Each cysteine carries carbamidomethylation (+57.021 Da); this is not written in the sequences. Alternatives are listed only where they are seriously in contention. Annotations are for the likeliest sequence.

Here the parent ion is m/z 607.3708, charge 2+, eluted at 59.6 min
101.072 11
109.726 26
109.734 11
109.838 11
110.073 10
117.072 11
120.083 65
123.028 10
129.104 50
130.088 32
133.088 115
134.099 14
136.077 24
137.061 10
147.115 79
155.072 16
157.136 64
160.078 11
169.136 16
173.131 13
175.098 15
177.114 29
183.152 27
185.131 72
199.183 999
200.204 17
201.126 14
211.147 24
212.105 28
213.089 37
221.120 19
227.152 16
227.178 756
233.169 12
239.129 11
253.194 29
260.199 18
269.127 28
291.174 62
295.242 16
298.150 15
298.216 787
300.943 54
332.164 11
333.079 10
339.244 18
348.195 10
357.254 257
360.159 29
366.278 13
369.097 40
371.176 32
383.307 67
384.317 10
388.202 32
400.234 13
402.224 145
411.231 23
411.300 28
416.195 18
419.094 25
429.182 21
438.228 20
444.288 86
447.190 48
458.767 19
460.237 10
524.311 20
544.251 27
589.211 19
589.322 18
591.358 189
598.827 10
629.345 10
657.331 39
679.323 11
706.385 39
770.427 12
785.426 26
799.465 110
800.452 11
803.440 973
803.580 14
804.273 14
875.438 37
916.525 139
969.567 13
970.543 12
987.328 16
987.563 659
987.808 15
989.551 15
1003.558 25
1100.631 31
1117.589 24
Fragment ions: 147.115: y1 +K | 260.199: y2 +I | 357.254: y3 +P | 444.288: y4 +S | 591.358: y5 +F | 706.385: y6 +D | 803.440: y7 +P | 402.224: y7++ | 916.525: y8 +L | 458.767: y8++ | 987.563: y9 +A | 227.178: b2 +LI | 298.216: b3 +A | 411.300: b4 +L | 129.104: y1-H2O | 130.088: y1-NH3 | 339.244: y3-H2O | 785.426: y7-H2O | 970.543: y9-NH3 | 199.183: a2 | 383.307: a4 | 157.136: int(IA-CO) | 183.152: int(LP-CO) | 185.131: int(IA) | 211.147: int(LP) | 213.089: int(PD) | 332.164: int(FSP) | 360.159: int(PDF) | 447.190: int(PDFS) | 657.331: int(PDFSPI) | 120.083: F immonium
Candidate: LIALPDFSPIK
Est. probability: 99%
Mods: none
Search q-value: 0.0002
From protein: M3 family oligoendopeptidase (RAK27_06750, A0AAW9JS55)
Neutral mass: 1212.727 Da

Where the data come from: Cleaved with trypsin. Instrument: Q Exactive HF-X (fragmentation by HCD).